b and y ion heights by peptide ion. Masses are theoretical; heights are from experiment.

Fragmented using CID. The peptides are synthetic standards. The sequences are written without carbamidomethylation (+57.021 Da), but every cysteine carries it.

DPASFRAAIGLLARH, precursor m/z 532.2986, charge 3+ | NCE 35
[156.077, 35] "y(1)"
[192.111, 7] "y(3)(2+)"
[213.087, 47] "b(2)"
[248.653, 115] "y(4)(2+)"
[284.124, 102] "b(3)"
[305.195, 68] "y(5)(2+)"
[312.178, 76] "y(2)"
[333.706, 196] "y(6)(2+)"
[337.666, 24] "b(6)(2+)"
[371.156, 43] "b(4)"
[373.185, 55] "b(7)(2+)"
[383.215, 621] "y(3)"
[390.248, 97] "y(7)(2+)"
[408.704, 319] "b(8)(2+)"
[425.767, 14] "y(8)(2+)"
[465.246, 155] "b(9)(2+)"
[496.299, 611] "y(4)"
[518.225, 16] "b(5)"
[539.336, 39] "y(10)(2+)"
[550.298, 261] "b(11)(2+)"
[606.840, 209] "b(12)(2+)"
[609.383, 180] "y(5)"
[612.870, 361] "y(11)(2+)"
[642.359, 50] "b(13)(2+)"
[656.386, 536] "y(12)(2+)"
[666.405, 593] "y(6)"
[674.326, 25] "b(6)"
[691.904, 706] "y(13)(2+)"
[720.410, 1000] "b(14)(2+)"
[740.431, 9] "y(14)(2+)"
[745.363, 31] "b(7)"
[779.489, 95] "y(7)"
[816.400, 233] "b(8)"
[850.526, 9] "y(8)"
[921.563, 8] "y(9)"
[929.484, 117] "b(9)"
[986.505, 188] "b(10)"
[1099.589, 97] "b(11)"
[1212.674, 3] "b(12)"
[1283.711, 1] "b(13)"

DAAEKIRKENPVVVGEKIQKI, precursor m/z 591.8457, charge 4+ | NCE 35
[187.071, 73] "b(2)"
[194.631, 1] "y(3)(2+)"
[251.173, 6] "y(4)(2+)"
[253.497, 6] "y(6)(3+)"
[258.108, 59] "b(3)"
[258.127, 59] "b(5)(2+)"
[260.197, 61] "y(2)"
[262.149, 4] "b(7)(3+)"
[272.504, 5] "y(7)(3+)"
[305.527, 2] "y(8)(3+)"
[315.221, 41] "y(5)(2+)"
[347.861, 4] "b(9)(3+)"
[371.573, 54] "y(10)(3+)"
[385.875, 7] "b(10)(3+)"
[387.151, 34] "b(4)"
[388.255, 40] "y(3)"
[392.719, 48] "b(7)(2+)"
[403.924, 74] "y(11)(3+)"
[408.253, 82] "y(7)(2+)"
[418.226, 19] "b(11)(3+)"
[456.767, 43] "b(8)(2+)"
[457.787, 172] "y(8)(2+)"
[484.272, 207] "b(13)(3+)"
[501.340, 101] "y(4)"
[507.321, 36] "y(9)(2+)"
[515.246, 28] "b(5)"
[517.295, 111] "b(14)(3+)"
[521.288, 61] "b(9)(2+)"
[527.651, 94] "y(14)(3+)"
[536.302, 88] "b(15)(3+)"
[578.309, 75] "b(10)(2+)"
[579.316, 82] "b(16)(3+)"
[579.684, 71] "y(15)(3+)"
[605.382, 55] "y(11)(2+)"
[617.379, 157] "y(16)(3+)"
[622.014, 36] "b(17)(3+)"
[626.836, 38] "b(11)(2+)"
[628.330, 94] "b(6)"
[629.434, 96] "y(5)"
[660.077, 410] "y(17)(3+)"
[662.403, 55] "y(12)(2+)"
[676.370, 434] "b(12)(2+)"
[702.395, 148] "b(19)(3+)"
[703.091, 190] "y(18)(3+)"
[725.904, 847] "b(13)(2+)"
[726.925, 1000] "y(13)(2+)"
[758.477, 72] "y(6)"
[775.438, 138] "b(14)(2+)"
[784.431, 76] "b(7)"
[790.972, 38] "y(14)(2+)"
[803.949, 117] "b(15)(2+)"
[815.499, 330] "y(7)"
[868.471, 289] "b(16)(2+)"
[869.023, 289] "y(15)(2+)"
[912.526, 10] "b(8)"
[914.567, 188] "y(8)"
[932.518, 73] "b(17)(2+)"
[989.060, 76] "b(18)(2+)"
[989.612, 76] "y(17)(2+)"
[1013.635, 155] "y(9)"
[1041.569, 8] "b(9)"
[1053.089, 39] "b(19)(2+)"
[1112.704, 1] "y(10)"
[1155.612, 14] "b(10)"
[1209.757, 3] "y(11)"
[1252.664, 1] "b(11)"
[1323.799, 1] "y(12)"
[1351.733, 1] "b(12)"
[1450.801, 1] "b(13)"
[1549.870, 1] "b(14)"
[1735.934, 1] "b(16)"

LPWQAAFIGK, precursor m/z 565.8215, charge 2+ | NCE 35
[204.134, 39] "y(2)"
[211.144, 29] "b(2)"
[268.166, 1] "y(5)(2+)"
[317.218, 24] "y(3)"
[367.713, 1] "y(7)(2+)"
[397.223, 32] "b(3)"
[460.753, 158] "y(8)(2+)"
[464.287, 41] "y(4)"
[509.279, 1000] "y(9)(2+)"
[525.282, 38] "b(4)"
[535.324, 65] "y(5)"
[596.319, 16] "b(5)"
[606.361, 212] "y(6)"
[667.356, 19] "b(6)"
[734.420, 168] "y(7)"
[814.425, 47] "b(7)"
[920.499, 265] "y(8)"
[927.509, 51] "b(8)"
[984.530, 13] "b(9)"
[1017.552, 40] "y(9)"

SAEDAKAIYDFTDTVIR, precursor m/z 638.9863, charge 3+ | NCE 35
[194.139, 1] "y(3)(2+)"
[288.119, 268] "b(3)"
[288.203, 268] "y(2)"
[301.643, 5] "b(6)(2+)"
[302.177, 6] "y(5)(2+)"
[337.161, 3] "b(7)(2+)"
[352.701, 84] "y(6)(2+)"
[387.271, 216] "y(3)"
[393.703, 46] "b(8)(2+)"
[403.146, 42] "b(4)"
[426.235, 184] "y(7)(2+)"
[475.235, 222] "b(9)(2+)"
[483.748, 89] "y(8)(2+)"
[488.319, 345] "y(4)"
[565.280, 380] "y(9)(2+)"
[602.278, 154] "b(6)"
[603.346, 897] "y(5)"
[606.283, 298] "b(11)(2+)"
[656.806, 418] "b(12)(2+)"
[657.340, 418] "y(11)(2+)"
[673.315, 93] "b(7)"
[704.394, 940] "y(6)"
[714.320, 300] "b(13)(2+)"
[721.388, 88] "y(12)(2+)"
[756.906, 142] "y(13)(2+)"
[764.844, 346] "b(14)(2+)"
[786.399, 561] "b(8)"
[814.378, 607] "b(15)(2+)"
[814.420, 607] "y(14)(2+)"
[851.462, 435] "y(7)"
[870.920, 502] "b(16)(2+)"
[878.941, 1000] "y(15)(2+)"
[949.463, 264] "b(9)"
[966.489, 183] "y(8)"
[1064.490, 300] "b(10)"
[1129.552, 66] "y(9)"
[1211.558, 67] "b(11)"
[1312.606, 4] "b(12)"
[1313.674, 6] "y(11)"
[1427.633, 1] "b(13)"
[1528.680, 1] "b(14)"
[1627.749, 3] "b(15)"
[1627.833, 3] "y(14)"

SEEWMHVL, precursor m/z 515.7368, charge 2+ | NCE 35
[217.082, 568] "b(2)"
[231.170, 43] "y(2)"
[250.138, 1] "y(4)(2+)"
[343.178, 14] "y(5)(2+)"
[346.124, 246] "b(3)"
[368.229, 291] "y(3)"
[400.655, 24] "b(6)(2+)"
[407.699, 53] "y(6)(2+)"
[450.189, 313] "b(7)(2+)"
[472.221, 72] "y(7)(2+)"
[499.270, 369] "y(4)"
[532.204, 114] "b(4)"
[663.244, 93] "b(5)"
[685.349, 548] "y(5)"
[800.303, 90] "b(6)"
[814.392, 1000] "y(6)"
[899.372, 146] "b(7)"
[943.434, 12] "y(7)"

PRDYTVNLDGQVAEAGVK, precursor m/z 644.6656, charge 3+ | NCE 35
[185.098, 1] "b(3)(2+)"
[246.181, 15] "y(2)"
[252.145, 2] "y(5)(2+)"
[254.161, 16] "b(2)"
[303.203, 52] "y(3)"
[317.153, 4] "b(5)(2+)"
[337.198, 18] "y(7)(2+)"
[366.687, 20] "b(6)(2+)"
[369.188, 10] "b(3)"
[374.240, 84] "y(4)"
[401.227, 49] "y(8)(2+)"
[423.709, 114] "b(7)(2+)"
[429.738, 43] "y(9)(2+)"
[480.251, 197] "b(8)(2+)"
[487.251, 27] "y(10)(2+)"
[503.282, 158] "y(5)"
[532.251, 22] "b(4)"
[537.764, 391] "b(9)(2+)"
[543.793, 89] "y(11)(2+)"
[566.275, 49] "b(10)(2+)"
[574.320, 1000] "y(6)"
[600.815, 240] "y(12)(2+)"
[630.304, 257] "b(11)(2+)"
[633.299, 221] "b(5)"
[650.349, 9] "y(13)(2+)"
[673.388, 471] "y(7)"
[679.839, 514] "b(12)(2+)"
[715.357, 144] "b(13)(2+)"
[732.367, 262] "b(6)"
[779.878, 80] "b(14)(2+)"
[782.404, 10] "y(15)(2+)"
[801.446, 113] "y(8)"
[815.397, 70] "b(15)(2+)"
[843.908, 43] "b(16)(2+)"
[846.410, 200] "b(7)"
[858.468, 355] "y(9)"
[893.442, 160] "b(17)(2+)"
[959.495, 57] "b(8)"
[973.495, 412] "y(10)"
[1074.521, 60] "b(9)"
[1086.579, 43] "y(11)"
[1131.543, 20] "b(10)"
[1200.622, 16] "y(12)"
[1259.601, 16] "b(11)"
[1358.670, 1] "b(12)"

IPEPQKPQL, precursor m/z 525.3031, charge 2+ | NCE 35
[211.144, 49] "b(2)"
[243.158, 10] "y(4)(2+)"
[260.160, 4] "y(2)"
[307.187, 1] "y(5)(2+)"
[340.187, 152] "b(3)"
[347.200, 2] "b(6)(2+)"
[355.713, 108] "y(6)(2+)"
[357.213, 104] "y(3)"
[420.235, 6] "y(7)(2+)"
[437.239, 4] "b(4)"
[459.756, 62] "b(8)(2+)"
[468.761, 1000] "y(8)(2+)"
[485.308, 43] "y(4)"
[565.298, 29] "b(5)"
[613.367, 13] "y(5)"
[693.393, 74] "b(6)"
[710.420, 559] "y(6)"
[790.446, 5] "b(7)"
[839.462, 103] "y(7)"
[918.504, 5] "b(8)"
[936.515, 35] "y(8)"

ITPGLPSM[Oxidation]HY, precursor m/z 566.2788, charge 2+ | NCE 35
[182.081, 2] "y(1)"
[215.139, 21] "b(2)"
[312.192, 1] "b(3)"
[319.140, 1] "y(2)"
[369.213, 2] "b(4)"
[382.176, 1] "y(6)(2+)"
[459.213, 1000] "y(8)(2+)"
[466.175, 1] "y(3)"
[475.742, 8] "b(9)(2+)"
[482.297, 33] "b(5)"
[509.737, 17] "y(9)(2+)"
[553.208, 2] "y(4)"
[579.350, 1] "b(6)"
[650.260, 57] "y(5)"
[666.382, 1] "b(7)"
[763.344, 3] "y(6)"
[813.417, 1] "b(8)"
[820.366, 4] "y(7)"
[917.419, 78] "y(8)"
[950.476, 2] "b(9)"
[1018.466, 1] "y(9)"

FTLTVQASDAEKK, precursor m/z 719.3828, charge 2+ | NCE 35
[249.123, 48] "b(2)"
[275.208, 147] "y(2)"
[339.177, 25] "y(6)(2+)"
[362.207, 36] "b(3)"
[404.250, 33] "y(3)"
[463.255, 168] "b(4)"
[475.287, 322] "y(4)"
[488.259, 59] "y(9)(2+)"
[538.783, 236] "y(10)(2+)"
[562.324, 114] "b(5)"
[590.314, 228] "y(5)"
[595.325, 1000] "y(11)(2+)"
[645.849, 258] "y(12)(2+)"
[646.330, 179] "b(12)(2+)"
[677.346, 433] "y(6)"
[690.382, 142] "b(6)"
[748.384, 523] "y(7)"
[761.419, 99] "b(7)"
[848.451, 19] "b(8)"
[876.442, 960] "y(8)"
[963.478, 174] "b(9)"
[975.511, 642] "y(9)"
[1034.515, 72] "b(10)"
[1076.558, 495] "y(10)"
[1163.558, 341] "b(11)"
[1189.642, 162] "y(11)"
[1290.690, 27] "y(12)"
[1291.653, 72] "b(12)"

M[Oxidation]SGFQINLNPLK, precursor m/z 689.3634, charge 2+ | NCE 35
[235.075, 173] "b(2)"
[260.197, 33] "y(2)"
[292.096, 113] "b(3)"
[357.250, 690] "y(3)"
[406.255, 2] "y(7)(2+)"
[439.165, 176] "b(4)"
[470.285, 25] "y(8)(2+)"
[471.293, 577] "y(4)"
[543.819, 39] "y(9)(2+)"
[567.223, 239] "b(5)"
[572.330, 37] "y(10)(2+)"
[584.377, 252] "y(5)"
[680.307, 974] "b(6)"
[698.420, 1000] "y(6)"
[794.350, 119] "b(7)"
[811.504, 893] "y(7)"
[907.434, 284] "b(8)"
[939.562, 796] "y(8)"
[1021.477, 469] "b(9)"
[1086.631, 253] "y(9)"
[1118.530, 19] "b(10)"
[1143.652, 395] "y(10)"
[1230.684, 70] "y(11)"
[1231.614, 178] "b(11)"

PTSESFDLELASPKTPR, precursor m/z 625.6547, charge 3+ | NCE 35
[175.119, 1] "y(1)"
[199.108, 38] "b(2)"
[251.161, 2] "y(4)(2+)"
[272.172, 11] "y(2)"
[286.140, 8] "b(3)"
[299.687, 15] "y(5)(2+)"
[343.203, 17] "y(6)(2+)"
[373.219, 15] "y(3)"
[378.722, 13] "y(7)(2+)"
[415.182, 29] "b(4)"
[435.264, 20] "y(8)(2+)"
[499.785, 18] "y(9)(2+)"
[501.314, 7] "y(4)"
[502.214, 13] "b(5)"
[556.327, 51] "y(10)(2+)"
[598.367, 71] "y(5)"
[613.841, 261] "y(11)(2+)"
[649.283, 6] "b(6)"
[685.399, 53] "y(6)"
[687.375, 86] "y(12)(2+)"
[730.891, 204] "y(13)(2+)"
[756.436, 42] "y(7)"
[764.310, 26] "b(7)"
[795.412, 123] "y(14)(2+)"
[802.396, 6] "b(15)(2+)"
[838.928, 1000] "y(15)(2+)"
[850.923, 3] "b(16)(2+)"
[869.520, 16] "y(8)"
[877.394, 9] "b(8)"
[889.452, 356] "y(16)(2+)"
[998.563, 11] "y(9)"
[1006.436, 25] "b(9)"
[1111.647, 9] "y(10)"
[1119.520, 6] "b(10)"
[1190.558, 4] "b(11)"
[1226.674, 3] "y(11)"
[1374.642, 1] "b(13)"
[1460.774, 1] "y(13)"

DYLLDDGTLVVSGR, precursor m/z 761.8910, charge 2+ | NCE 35
[232.140, 63] "y(2)"
[279.098, 226] "b(2)"
[319.172, 526] "y(3)"
[366.224, 3] "y(7)(2+)"
[392.182, 476] "b(3)"
[418.241, 887] "y(4)"
[452.248, 2] "y(9)(2+)"
[505.266, 263] "b(4)"
[509.762, 1] "y(10)(2+)"
[517.309, 645] "y(5)"
[566.304, 42] "y(11)(2+)"
[620.293, 107] "b(5)"
[622.846, 400] "y(12)(2+)"
[630.393, 299] "y(6)"
[704.378, 24] "y(13)(2+)"
[731.441, 106] "y(7)"
[735.320, 145] "b(6)"
[788.462, 278] "y(8)"
[792.341, 51] "b(7)"
[893.389, 197] "b(8)"
[903.489, 311] "y(9)"
[1006.473, 305] "b(9)"
[1018.516, 1000] "y(10)"
[1105.541, 662] "b(10)"
[1131.600, 587] "y(11)"
[1204.610, 526] "b(11)"
[1244.684, 67] "y(12)"
[1291.642, 164] "b(12)"
[1348.663, 11] "b(13)"

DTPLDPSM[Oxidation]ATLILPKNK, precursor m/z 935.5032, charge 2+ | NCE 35
[261.156, 2] "y(2)"
[314.135, 8] "b(3)"
[389.251, 16] "y(3)"
[427.219, 30] "b(4)"
[486.303, 448] "y(4)"
[499.324, 3] "y(9)(2+)"
[542.246, 102] "b(5)"
[572.842, 24] "y(10)(2+)"
[599.388, 292] "y(5)"
[616.358, 7] "y(11)(2+)"
[639.298, 15] "b(6)"
[664.884, 628] "y(12)(2+)"
[712.472, 119] "y(6)"
[722.397, 120] "y(13)(2+)"
[805.429, 20] "b(15)(2+)"
[825.556, 53] "y(7)"
[827.466, 1000] "y(15)(2+)"
[862.450, 33] "b(16)(2+)"
[873.366, 42] "b(8)"
[877.990, 654] "y(16)(2+)"
[926.603, 808] "y(8)"
[944.403, 9] "b(9)"
[997.640, 51] "y(9)"
[1045.451, 15] "b(10)"
[1144.676, 41] "y(10)"
[1158.535, 82] "b(11)"
[1231.708, 12] "y(11)"
[1271.619, 177] "b(12)"
[1328.761, 812] "y(12)"
[1384.703, 209] "b(13)"
[1443.788, 98] "y(13)"
[1481.756, 8] "b(14)"
[1556.872, 10] "y(14)"
[1609.851, 6] "b(15)"
[1653.924, 5] "y(15)"
[1723.894, 11] "b(16)"